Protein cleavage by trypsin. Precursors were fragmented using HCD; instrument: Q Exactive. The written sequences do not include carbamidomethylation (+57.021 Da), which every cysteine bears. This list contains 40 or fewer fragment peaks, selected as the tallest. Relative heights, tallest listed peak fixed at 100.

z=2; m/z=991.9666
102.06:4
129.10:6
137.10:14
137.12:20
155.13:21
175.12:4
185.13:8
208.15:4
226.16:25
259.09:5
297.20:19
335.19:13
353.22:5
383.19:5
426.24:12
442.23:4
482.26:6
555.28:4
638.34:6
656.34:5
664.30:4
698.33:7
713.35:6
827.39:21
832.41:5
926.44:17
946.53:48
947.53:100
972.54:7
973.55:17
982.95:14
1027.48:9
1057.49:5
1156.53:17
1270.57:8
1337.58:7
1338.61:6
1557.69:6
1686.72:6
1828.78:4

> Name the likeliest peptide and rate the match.
1) R[Label:13C(6)15N(4)]SEVSEEVTENGTEEAAK[Label:13C(6)15N(2)] (99%)

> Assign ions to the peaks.
- immonium E, 102.06
- y1-H2O, 137.12
- y1, 155.13
- y2-H2O, 208.15
- y2, 226.16
- internal EE, 259.09
- y3, 297.20
- b3, 383.19
- y4, 426.24
- b4, 482.26
- y5, 555.28
- y6, 656.34
- b12++, 664.30
- b6, 698.33
- y7, 713.35
- b7, 827.39
- b8, 926.44
- parent-H2O++, 982.95
- b9, 1027.48
- y10, 1057.49
- b10, 1156.53
- b11, 1270.57
- b14, 1557.69
- b15, 1686.72
- b17, 1828.78

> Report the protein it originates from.
DNA-directed RNA polymerase I subunit RPA43 (POLR1F, Q3B726), residues 207 to 224.

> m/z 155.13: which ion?
The annotation at m/z 155.13 is y1, which stands for the last residue (K), charge 1+.